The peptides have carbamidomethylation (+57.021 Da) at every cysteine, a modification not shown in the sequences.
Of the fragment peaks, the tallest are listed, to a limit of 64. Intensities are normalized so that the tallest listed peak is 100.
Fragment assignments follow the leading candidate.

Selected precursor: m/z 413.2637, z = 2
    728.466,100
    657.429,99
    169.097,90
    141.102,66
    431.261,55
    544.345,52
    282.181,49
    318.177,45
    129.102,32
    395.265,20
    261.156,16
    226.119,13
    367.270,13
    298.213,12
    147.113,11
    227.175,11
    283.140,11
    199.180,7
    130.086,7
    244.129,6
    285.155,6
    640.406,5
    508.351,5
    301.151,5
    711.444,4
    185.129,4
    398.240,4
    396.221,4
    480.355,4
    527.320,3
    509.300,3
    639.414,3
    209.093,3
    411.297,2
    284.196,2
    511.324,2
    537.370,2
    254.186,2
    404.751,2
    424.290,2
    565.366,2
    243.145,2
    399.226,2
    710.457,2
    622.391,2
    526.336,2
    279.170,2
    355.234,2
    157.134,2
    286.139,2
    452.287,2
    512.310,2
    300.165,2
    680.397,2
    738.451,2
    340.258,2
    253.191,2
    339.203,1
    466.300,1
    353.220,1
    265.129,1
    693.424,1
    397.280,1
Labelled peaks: 147.113 y_1, 261.156 y_2, 318.177 y_3, 431.261 y_4, 544.345 y_5, 657.429 y_6, 728.466 y_7, 169.097 b_2, 282.181 b_3, 395.265 b_4, 508.351 b_5, 565.366 b_6, 129.102 y_1-H2O, 130.086 y_1-NH3, 243.145 y_2-H2O, 244.129 y_2-NH3, 300.165 y_3-H2O, 301.151 y_3-NH3, 527.320 y_5-NH3, 640.406 y_6-NH3, 711.444 y_7-NH3, 141.102 a_2, 254.186 a_3, 367.270 a_4, 480.355 a_5, 404.751 precursor-NH3^2, 157.134 int(AL-CO), 185.129 int(AL), 199.180 int(LL-CO), 227.175 int(LL), 284.196 int(LLG), 285.155 int(LGN), 298.213 int(ALL), 340.258 int(LLL), 397.280 int(LLLG), 398.240 int(LLGN), 411.297 int(ALLL)
ID: PALLLGNK
Reliability: 99%
Close rivals: n/a
Molecular formula: C38H68N10O10 | Backbone bonds with an ion: 7 of 7 | Species: Homo sapiens

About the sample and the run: The sample is from Homo sapiens. Which fragmentation method? HCD.